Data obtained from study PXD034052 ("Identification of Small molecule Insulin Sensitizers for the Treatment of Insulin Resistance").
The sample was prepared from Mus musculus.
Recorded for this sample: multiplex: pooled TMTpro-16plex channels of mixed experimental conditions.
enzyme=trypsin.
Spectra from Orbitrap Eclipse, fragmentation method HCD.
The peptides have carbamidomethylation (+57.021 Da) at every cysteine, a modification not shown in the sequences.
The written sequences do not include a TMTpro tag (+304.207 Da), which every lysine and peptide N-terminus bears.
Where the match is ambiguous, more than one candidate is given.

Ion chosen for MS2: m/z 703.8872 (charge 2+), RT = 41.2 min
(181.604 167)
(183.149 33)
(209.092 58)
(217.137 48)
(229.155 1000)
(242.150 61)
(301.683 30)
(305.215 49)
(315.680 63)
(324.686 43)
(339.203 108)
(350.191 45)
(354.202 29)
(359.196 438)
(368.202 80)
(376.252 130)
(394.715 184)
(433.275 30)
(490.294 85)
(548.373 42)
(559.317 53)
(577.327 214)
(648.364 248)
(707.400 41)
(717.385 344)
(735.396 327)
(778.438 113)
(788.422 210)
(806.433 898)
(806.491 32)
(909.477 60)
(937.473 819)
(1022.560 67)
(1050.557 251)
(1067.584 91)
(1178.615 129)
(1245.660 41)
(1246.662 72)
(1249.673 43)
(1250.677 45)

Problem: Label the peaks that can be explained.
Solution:
y(2) +PL 229.16
b(1) +A 376.25
b(2) +G 433.28
b(3) +G 490.29
b(4) +S 577.33
b(5) +A 648.36
b(6) +S 735.40
b(7) +A 806.43
b(8) +M 937.47
b(9) +L 1050.56
b(10) +Q 1178.62
y(3)-H2O 339.20
b(4)-H2O 559.32
b(6)-H2O 717.39
b(7)-H2O 788.42
a(6) 707.40
a(7) 778.44
a(8) 909.48
a(9) 1022.56
LQ internal 242.15
whole tag 305.22

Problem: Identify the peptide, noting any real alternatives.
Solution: AGGSASAMLQPL, 0.99

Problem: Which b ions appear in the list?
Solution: b1, b2, b3, b4, b5, b6, b7, b8, b9 and b10.

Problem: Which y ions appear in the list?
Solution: y2.

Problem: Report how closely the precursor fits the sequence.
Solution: Error +2.7 ppm vs. calculated m/z 703.8853.